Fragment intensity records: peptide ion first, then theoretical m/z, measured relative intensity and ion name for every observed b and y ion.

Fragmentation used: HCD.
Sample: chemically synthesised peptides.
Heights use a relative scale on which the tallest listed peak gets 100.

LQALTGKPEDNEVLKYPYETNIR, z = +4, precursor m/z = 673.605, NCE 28
(175.119, 4%) "y1"
(242.150, 48%) "b2"
(313.187, 21%) "b3"
(446.730, 6%) "y7^2"
(503.294, 3%) "y4"
(528.261, 12%) "y8^2"
(592.309, 6%) "y9^2"
(632.336, 5%) "y5"
(648.851, 6%) "y10^2"
(698.385, 5%) "y11^2"
(703.360, 4%) "y17^3"
(722.367, 7%) "y18^3"
(756.050, 26%) "y19^3"
(793.745, 18%) "y20^3"
(795.400, 7%) "y6"
(817.424, 100%) "y21^3"
(819.928, 5%) "y13^2"
(860.110, 6%) "y22^3"
(877.441, 6%) "y14^2"
(892.452, 32%) "y7"
(990.489, 26%) "y16^2"
(1055.516, 17%) "y8"

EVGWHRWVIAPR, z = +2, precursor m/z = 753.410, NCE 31
(175.119, 40%) "y1"
(229.118, 6%) "b2"
(272.172, 31%) "y2"
(286.140, 7%) "b3"
(343.209, 27%) "y3"
(456.293, 13%) "y4"
(476.233, 6%) "b7^2"
(517.804, 9%) "y8^2"
(525.767, 14%) "b8^2"
(555.361, 13%) "y5"
(582.309, 10%) "b9^2"
(609.278, 6%) "b5"
(610.844, 6%) "y9^2"
(617.828, 11%) "b10^2"
(639.354, 7%) "y10^2"
(688.889, 100%) "y11^2"
(741.441, 40%) "y6"
(765.379, 14%) "b6"
(951.458, 6%) "b7"
(1050.527, 11%) "b8"
(1163.611, 22%) "b9"
(1234.648, 31%) "b10"
(1331.701, 8%) "b11"

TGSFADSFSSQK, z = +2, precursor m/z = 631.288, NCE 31
(147.113, 27%) "y1"
(159.076, 48%) "b2"
(246.108, 32%) "b3"
(275.171, 7%) "y2"
(362.203, 16%) "y3"
(393.177, 6%) "b4"
(449.235, 25%) "y4"
(464.214, 5%) "b5"
(596.304, 11%) "y5"
(683.336, 35%) "y6"
(798.363, 74%) "y7"
(869.400, 100%) "y8"
(1016.468, 37%) "y9"
(1103.500, 21%) "y10"
(1160.522, 9%) "y11"

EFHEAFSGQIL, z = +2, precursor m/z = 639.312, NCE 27
(132.102, 9%) "y1"
(245.186, 30%) "y2"
(277.118, 1%) "b2"
(373.245, 1%) "y3"
(381.166, 1%) "b6^2"
(414.177, 4%) "b3"
(424.682, 2%) "b7^2"
(430.266, 1%) "y4"
(453.193, 5%) "b8^2"
(517.222, 24%) "b9^2"
(543.220, 7%) "b4"
(573.764, 5%) "b10^2"
(614.257, 13%) "b5"
(664.366, 1%) "y6"
(761.325, 20%) "b6"
(848.357, 13%) "b7"
(905.379, 10%) "b8"
(1001.505, 1%) "y9"
(1033.437, 100%) "b9"
(1146.521, 8%) "b10"

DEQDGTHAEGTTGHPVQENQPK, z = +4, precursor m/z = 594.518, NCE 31
(147.113, 3%) "y1"
(244.166, 25%) "y2"
(245.077, 53%) "b2"
(373.135, 5%) "b3"
(445.893, 2%) "y12^3"
(470.248, 48%) "y8^2"
(479.527, 3%) "b14^3"
(486.267, 5%) "y4"
(538.778, 3%) "y9^2"
(567.289, 3%) "y10^2"
(577.280, 24%) "y16^3"
(610.962, 11%) "y17^3"
(615.310, 5%) "y5"
(617.812, 11%) "y11^2"
(629.970, 45%) "y18^3"
(668.312, 100%) "y19^3"
(696.847, 19%) "y13^2"
(710.998, 55%) "y20^3"
(718.787, 5%) "b14^2"
(743.368, 16%) "y6"
(761.368, 19%) "y14^2"
(796.887, 18%) "y15^2"
(842.437, 3%) "y7"
(865.416, 4%) "y16^2"
(880.877, 4%) "b17^2"
(939.489, 39%) "y8"

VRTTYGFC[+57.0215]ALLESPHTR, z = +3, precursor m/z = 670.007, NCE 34
(175.119, 38%) "y1"
(276.167, 10%) "y2"
(413.216, 8%) "b7^2"
(413.226, 8%) "y3"
(510.278, 36%) "y4"
(528.750, 10%) "b9^2"
(597.310, 69%) "y5"
(678.357, 32%) "b6"
(726.353, 100%) "y6"
(825.425, 44%) "b7"
(839.437, 90%) "y7"
(952.521, 34%) "y8"
(985.456, 15%) "b8"
(1023.558, 21%) "y9"
(1056.493, 45%) "b9"
(1169.577, 34%) "b10"